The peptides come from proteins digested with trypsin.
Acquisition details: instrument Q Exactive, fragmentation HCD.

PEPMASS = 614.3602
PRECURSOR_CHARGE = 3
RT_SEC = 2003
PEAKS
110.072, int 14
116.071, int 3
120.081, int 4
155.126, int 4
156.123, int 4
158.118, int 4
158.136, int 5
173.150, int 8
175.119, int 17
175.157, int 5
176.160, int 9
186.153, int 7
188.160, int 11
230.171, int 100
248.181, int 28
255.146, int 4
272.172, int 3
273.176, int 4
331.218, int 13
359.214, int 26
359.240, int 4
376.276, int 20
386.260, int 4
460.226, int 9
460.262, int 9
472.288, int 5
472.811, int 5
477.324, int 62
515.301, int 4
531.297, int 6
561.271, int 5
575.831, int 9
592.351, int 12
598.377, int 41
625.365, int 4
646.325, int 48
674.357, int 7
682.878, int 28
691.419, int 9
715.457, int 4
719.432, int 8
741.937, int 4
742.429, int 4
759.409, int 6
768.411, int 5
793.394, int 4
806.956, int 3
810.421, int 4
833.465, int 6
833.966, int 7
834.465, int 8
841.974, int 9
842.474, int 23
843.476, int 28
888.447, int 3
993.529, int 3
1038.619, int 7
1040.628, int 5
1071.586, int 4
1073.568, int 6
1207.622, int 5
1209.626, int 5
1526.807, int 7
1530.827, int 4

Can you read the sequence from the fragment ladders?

A neutral mass of 1840.059 Da follows from the precursor at m/z 614.3602 with charge 3+.

Here is the y series, read from the C-terminus and starting from water plus a proton (19.018):
y1 376.276: +357.258 = K(+229.16)
y2 477.324: +101.048 = T
y3 592.351: +115.027 = D
y4 691.419: +99.068 = V
The last y ion falls 1149.65 short of MH+, which corresponds to residues not identified by this step

b series read N-terminus first; origin at a proton (1.007):
b1 359.214: +358.207 = E with the terminal +229.16
b2 460.262: +101.048 = T
b3 531.297: +71.035 = A
b4 646.325: +115.028 = D
b5 793.394: +147.069 = F

b 793.394 plus y 691.419 differs from the neutral mass plus two protons by 357.26 = K(+229.16)

The peptide matched here is [TMT6plex]-ETADFK[TMT6plex]VDTK[TMT6plex]; its mass is calculated as 1840.055 Da.

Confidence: almost certain, 99%
Assignments: 120.081 imm F, 230.171 cleaved tag, 331.218 a1, 359.214 b1, 376.276 y1, 460.262 b2, 477.324 y2, 531.297 b3, 575.831 b6^2, 592.351 y3, 598.377 y6^2, 625.365 b7^2, 646.325 b4, 682.878 b8^2, 691.419 y4, 719.432 DFK[TMT6plex]V internal, 741.937 y9^2, 793.394 b5